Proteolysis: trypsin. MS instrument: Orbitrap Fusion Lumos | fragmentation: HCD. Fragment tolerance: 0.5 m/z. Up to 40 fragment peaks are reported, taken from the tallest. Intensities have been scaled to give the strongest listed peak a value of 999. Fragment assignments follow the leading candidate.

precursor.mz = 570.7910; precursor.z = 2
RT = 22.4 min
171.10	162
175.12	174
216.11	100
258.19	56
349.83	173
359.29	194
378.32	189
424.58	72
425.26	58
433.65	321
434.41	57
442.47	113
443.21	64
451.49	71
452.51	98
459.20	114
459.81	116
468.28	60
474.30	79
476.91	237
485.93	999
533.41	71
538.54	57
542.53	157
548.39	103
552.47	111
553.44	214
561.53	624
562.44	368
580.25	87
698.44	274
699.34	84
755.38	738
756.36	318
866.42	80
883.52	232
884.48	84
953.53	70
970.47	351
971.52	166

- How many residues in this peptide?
  Peptide length = 11 residues.

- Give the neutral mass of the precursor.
  1139.567 Da, i.e. (m/z − 1.00728) × 2.

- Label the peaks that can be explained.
  171.10: b2
175.12: y1
258.19: b3
349.83: y6++
359.29: y3
378.32: y7++
425.26: b5-H2O
442.47: y8++
443.21: b5
474.30: y4
476.91: y9-H2O++
485.93: y9++
533.41: y10-H2O++
542.53: y10++
580.25: b6
698.44: y6
699.34: y6 iso1
755.38: y7
756.36: y7 iso1
866.42: y8-NH3
883.52: y8
884.48: y8 iso1
953.53: y9-NH3
970.47: y9
971.52: y9 iso1

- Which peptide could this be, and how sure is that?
  GLSQGHSDAIR
Assignment confidence: 0.99

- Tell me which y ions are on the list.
  y1, y3, y4, y6, y7, y8, y9 and y10.

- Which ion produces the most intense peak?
  Peak m/z 485.93 -> y9++: the last 9 residues (SQGHSDAIR), charge 2+.

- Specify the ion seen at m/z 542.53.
  m/z 542.53 corresponds to y10++, i.e. the last 10 residues (LSQGHSDAIR), charge 2+.

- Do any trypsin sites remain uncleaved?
  No missed cleavages.